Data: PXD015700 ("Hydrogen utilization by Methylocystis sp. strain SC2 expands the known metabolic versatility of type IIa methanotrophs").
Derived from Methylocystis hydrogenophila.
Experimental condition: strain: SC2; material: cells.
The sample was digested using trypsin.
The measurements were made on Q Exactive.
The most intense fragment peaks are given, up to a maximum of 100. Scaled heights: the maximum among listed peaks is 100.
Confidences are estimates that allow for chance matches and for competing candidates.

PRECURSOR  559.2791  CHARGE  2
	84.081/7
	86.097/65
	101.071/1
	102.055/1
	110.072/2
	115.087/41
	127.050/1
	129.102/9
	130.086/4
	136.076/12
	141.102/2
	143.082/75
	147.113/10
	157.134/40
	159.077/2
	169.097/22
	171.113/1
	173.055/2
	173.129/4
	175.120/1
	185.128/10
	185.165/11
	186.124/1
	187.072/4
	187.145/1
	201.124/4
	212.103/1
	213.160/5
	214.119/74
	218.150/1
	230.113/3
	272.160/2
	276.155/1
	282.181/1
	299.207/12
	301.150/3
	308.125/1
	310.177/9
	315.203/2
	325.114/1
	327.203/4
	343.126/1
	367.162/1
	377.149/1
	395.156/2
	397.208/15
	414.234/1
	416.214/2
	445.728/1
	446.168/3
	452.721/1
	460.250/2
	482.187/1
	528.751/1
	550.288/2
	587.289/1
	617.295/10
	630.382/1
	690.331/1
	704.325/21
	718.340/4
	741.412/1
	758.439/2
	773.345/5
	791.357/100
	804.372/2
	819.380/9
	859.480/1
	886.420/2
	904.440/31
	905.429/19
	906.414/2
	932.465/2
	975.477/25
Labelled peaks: y1 +K = 147.113 | y2 +Y = 310.177 | y3 +S = 397.208 | y5 +GY = 617.295 | y6 +S = 704.325 | y7 +S = 791.357 | y8 +I = 904.440 | y8(2+) = 452.721 | y9 +A = 975.477 | b2 +AA = 143.082 | b3 +A = 214.119 | b4 +I = 327.203 | b5 +S = 414.234 | y1-18 = 129.102 | y1-17 = 130.086 | y7-18 = 773.345 | a2 = 115.087 | a3 = 186.124 | a4 = 299.207 | AI-28 internal = 157.134 | IS-28 internal = 173.129 | AI internal = 185.128 | IS internal = 201.124 | AIS internal = 272.160 | SGY internal = 308.125 | SSGY internal = 395.156 | imm(K-17) = 84.081 | imm(L/I) = 86.097 | imm(Y) = 136.076
Sequence: AAAISSGYSYK, 0.99
Modified residues: none; Elemental formula: C50H76N12O17; Precursor error: -1.3 ppm; Intensity explained: 82%; Observed mass: 1116.544 Da